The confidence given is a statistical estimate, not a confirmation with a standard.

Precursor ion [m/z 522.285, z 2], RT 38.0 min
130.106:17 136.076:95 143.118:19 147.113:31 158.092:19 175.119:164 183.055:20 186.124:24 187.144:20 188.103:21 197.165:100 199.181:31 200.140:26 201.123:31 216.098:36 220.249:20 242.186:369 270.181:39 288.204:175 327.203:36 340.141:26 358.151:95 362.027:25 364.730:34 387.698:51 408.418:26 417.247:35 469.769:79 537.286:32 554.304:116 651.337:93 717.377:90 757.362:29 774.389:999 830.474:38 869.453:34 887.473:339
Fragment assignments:
mz,ion
136.076,Imm-Y
158.092,y1-NH3+
175.119,y1+
242.186,a2+
270.181,b2+
327.203,b3+
358.151,int. GYH
387.698,y6++
417.247,y3+
554.304,y4+
757.362,y6-NH3+
774.389,y6+
869.453,b7+
887.473,y7+
Ranked matches:
#1 (cam)-VIGYHLER, 85%
Modified residues: carbamidomethylation on the N-terminus | Formula: C47H74N14O13 | Backbone bonds with an ion: 6 of 7 | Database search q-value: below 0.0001 | From protein: Titin (Ttn, A2ASS6) | Organism: Mus musculus | Order not fixed by the main ion series: L6-E7

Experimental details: The analysed material came from Mus musculus. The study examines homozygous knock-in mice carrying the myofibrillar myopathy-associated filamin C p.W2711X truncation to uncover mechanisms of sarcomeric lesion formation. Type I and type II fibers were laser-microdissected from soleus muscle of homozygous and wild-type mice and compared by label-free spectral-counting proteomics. Sample details: material: soleus muscle fiber sarcoplasm, laser-microdissected; extract: tryptic digest. Enzyme: trypsin. MS used: Q Exactive.